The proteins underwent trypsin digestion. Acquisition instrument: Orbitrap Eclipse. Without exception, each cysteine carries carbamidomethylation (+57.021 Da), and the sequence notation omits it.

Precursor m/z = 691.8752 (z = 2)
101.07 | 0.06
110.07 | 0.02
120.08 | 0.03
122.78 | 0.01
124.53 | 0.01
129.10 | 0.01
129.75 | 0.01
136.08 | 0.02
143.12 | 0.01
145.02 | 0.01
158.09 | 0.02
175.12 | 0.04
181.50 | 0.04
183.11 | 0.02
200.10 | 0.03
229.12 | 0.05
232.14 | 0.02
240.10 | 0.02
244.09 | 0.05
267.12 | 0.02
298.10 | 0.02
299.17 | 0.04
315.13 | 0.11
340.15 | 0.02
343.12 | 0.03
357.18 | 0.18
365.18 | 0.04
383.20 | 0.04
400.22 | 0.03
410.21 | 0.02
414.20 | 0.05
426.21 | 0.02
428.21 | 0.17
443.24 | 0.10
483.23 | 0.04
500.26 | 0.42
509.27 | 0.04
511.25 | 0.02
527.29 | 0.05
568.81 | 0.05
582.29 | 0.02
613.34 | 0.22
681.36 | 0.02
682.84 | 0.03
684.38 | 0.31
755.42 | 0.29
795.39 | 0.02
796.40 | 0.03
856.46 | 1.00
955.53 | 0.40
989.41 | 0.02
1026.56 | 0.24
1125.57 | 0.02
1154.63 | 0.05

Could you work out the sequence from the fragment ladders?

The precursor m/z of 691.8752 at charge 2+ translates to a neutral mass of 1381.736 Da.

y series | from C-terminus | start H2O + H+ (19.018):
y1 175.12: +156.10 = R
y2 232.14: +57.02 = G
y4 443.24: +211.10 = a mass that would fit N + P
y5 500.26: +57.02 = G
y6 613.34: +113.08 = L/I
y7 684.38: +71.04 = A
y8 755.42: +71.04 = A
y9 856.46: +101.04 = T
y10 955.53: +99.07 = V
y11 1026.56: +71.03 = A
y12 1154.63: +128.07 = Q
From the last y ion to the whole peptide (MH+): 228.11 = a mass that would fit D + L/I, or E + V, or M + P

b ions, from the N-terminus, starting at a proton (1.007):
b2 229.12: +228.11 = a mass that would fit D + L/I, or E + V, or M + P
b3 357.18: +128.06 = Q
b4 428.21: +71.03 = A
b5 527.29: +99.08 = V

That gives [gap 228.11]QAVTAALG[gap 211.10]GR; these steps do not settle the rest. Any L could be I.

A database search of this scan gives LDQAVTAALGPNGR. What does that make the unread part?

228.11 Da is LD, whose residues add up to 228.111.
211.10 Da is PN, whose residues add up to 211.096.
Peptide mass: 1381.731 Da (calculated).

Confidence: 99%
Peak labels: {"856.46": "y(9)", "500.26": "y(5)", "955.53": "y(10)", "684.38": "y(7)", "755.42": "y(8)", "1026.56": "y(11)", "613.34": "y(6)", "357.18": "b(3)", "428.21": "b(4)", "315.13": "internal DQA", "443.24": "y(4)", "101.07": "Q immonium", "527.29": "b(5)", "244.09": "internal DQ", "414.20": "internal DQAV", "229.12": "b(2)", "1154.63": "y(12)", "568.81": "y(12)-H2O++", "299.17": "internal QAV", "509.27": "b(5)-H2O", "483.23": "y(5)-NH3", "175.12": "y(1)", "200.10": "internal QA", "400.22": "a(4)", "681.36": "b(7)-H2O", "340.15": "b(3)-NH3", "232.14": "y(2)", "410.21": "b(4)-H2O", "426.21": "y(4)-NH3", "158.09": "y(1)-NH3"}